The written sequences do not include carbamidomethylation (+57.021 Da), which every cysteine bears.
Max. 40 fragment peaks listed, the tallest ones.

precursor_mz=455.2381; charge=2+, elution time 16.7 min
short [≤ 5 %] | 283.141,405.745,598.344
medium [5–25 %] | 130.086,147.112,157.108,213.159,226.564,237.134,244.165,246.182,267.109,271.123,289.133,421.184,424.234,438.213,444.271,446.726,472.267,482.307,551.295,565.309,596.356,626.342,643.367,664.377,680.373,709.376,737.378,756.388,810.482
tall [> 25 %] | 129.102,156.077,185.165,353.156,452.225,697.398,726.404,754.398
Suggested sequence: RPFAPGQH (0.50)
Interpreted peaks: y1 at 156.077 | y4 at 438.213 | b4 at 472.267 | b6 at 626.342 | b7 at 754.398 | y2-NH3 at 267.109 | y4-NH3 at 421.184 | b2-NH3 at 237.134 | b7-NH3 at 737.378 | a4 at 444.271 | a6 at 598.344 | a7 at 726.404 | p-NH3^2 at 446.726 | internal-PGQ at 283.141

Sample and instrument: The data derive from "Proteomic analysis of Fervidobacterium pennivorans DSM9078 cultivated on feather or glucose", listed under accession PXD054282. The sample originates from Fervidobacterium pennivorans DSM 9078. Peptides were produced with trypsin as the protease. Instrument: Orbitrap Exploris 480.